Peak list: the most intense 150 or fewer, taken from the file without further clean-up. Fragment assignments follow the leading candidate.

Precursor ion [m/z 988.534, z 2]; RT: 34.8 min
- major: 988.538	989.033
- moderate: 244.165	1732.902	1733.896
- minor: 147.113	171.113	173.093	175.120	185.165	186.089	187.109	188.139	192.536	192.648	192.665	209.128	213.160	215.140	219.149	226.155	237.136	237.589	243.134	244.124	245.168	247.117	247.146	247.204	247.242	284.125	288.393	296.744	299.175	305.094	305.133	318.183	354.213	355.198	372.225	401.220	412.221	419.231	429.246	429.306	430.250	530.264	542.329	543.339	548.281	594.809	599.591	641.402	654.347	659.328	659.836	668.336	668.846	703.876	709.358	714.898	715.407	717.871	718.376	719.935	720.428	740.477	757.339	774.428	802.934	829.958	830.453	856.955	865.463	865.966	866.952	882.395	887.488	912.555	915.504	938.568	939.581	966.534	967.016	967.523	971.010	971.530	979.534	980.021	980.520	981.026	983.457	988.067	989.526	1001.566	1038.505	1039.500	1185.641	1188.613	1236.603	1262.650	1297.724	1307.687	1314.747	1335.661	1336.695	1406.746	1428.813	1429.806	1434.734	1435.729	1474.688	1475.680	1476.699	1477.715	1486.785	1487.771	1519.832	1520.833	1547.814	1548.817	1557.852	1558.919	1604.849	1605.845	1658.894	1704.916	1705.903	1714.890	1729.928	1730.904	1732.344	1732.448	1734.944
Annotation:
* 147.113 = y1 +K
* 244.165 = y2 +P
* 372.225 = y3 +Q
* 429.246 = y4 +G
* 542.329 = y5 +I
* 641.402 = y6 +V
* 740.477 = y7 +V
* 938.568 = y9 +PT
* 1314.747 = y12 +GYR
* 1428.813 = y13 +N
* 714.898 = y13++
* 1557.852 = y14 +E
* 1658.894 = y15 +T
* 829.958 = y15++
* 1729.928 = y16 +A
* 865.463 = y16++
* 247.146 = b2 +FV
* 318.183 = b3 +A
* 419.231 = b4 +T
* 548.281 = b5 +E
* 882.395 = b8 +NGY
* 1038.505 = b9 +R
* 1236.603 = b11 +PT
* 1335.661 = b12 +V
* 668.336 = b12++
* 1434.734 = b13 +V
* 717.871 = b13++
* 1547.814 = b14 +I
* 774.428 = b14++
* 1604.849 = b15 +G
* 802.934 = b15++
* 1732.902 = b16 +Q
* 866.952 = b16++
* 226.155 = y2-H2O
* 354.213 = y3-H2O
* 355.198 = y3-NH3
* 412.221 = y4-NH3
* 1297.724 = y12-NH3
* 856.955 = y16-NH3++
* 401.220 = b4-H2O
* 530.264 = b5-H2O
* 659.328 = b12-H2O++
* 659.836 = b12-NH3++
* 709.358 = b13-NH3++
* 1714.890 = b16-H2O
* 219.149 = a2
* 1406.746 = a13
* 1519.832 = a14
* 1704.916 = a16
* 979.534 = parent-H2O++
* 980.021 = parent-NH3++
* 988.538 = parent++
* 171.113 = int(VA)
* 173.093 = int(AT)
* 185.165 = int(VI-CO)
* 186.089 = int(GQ)
* 213.160 = int(VI)
* 245.168 = y2 M+1
* 430.250 = y4 M+1
* 718.376 = b13++ M+1
* 830.453 = y15++ M+1
* 865.966 = y16++ M+1
* 980.520 = parent-NH3++ M+1
* 981.026 = parent-NH3++ M+2
* 989.033 = parent++ M+1
* 989.526 = parent++ M+2
* 1039.500 = b9 M+1
* 1429.806 = y13 M+1
* 1435.729 = b13 M+1
* 1520.833 = a14 M+1
* 1548.817 = b14 M+1
* 1605.845 = b15 M+1
* 1733.896 = b16 M+1
Interpretation: FVATENGYRPTVVIGQPK
Confidence: 99%
PTMs: none
Formula: C90H142N24O26
Matched intensity: 91%
Bonds covered: 14 of 17
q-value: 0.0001

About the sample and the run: The biological source of the sample is Psylliodes chrysocephalus. The sample: material: whole body, adult females (pool of 4). The proteins underwent trypsin digestion. The peptide ions were fragmented by HCD; the mass spectrometer was Q Exactive.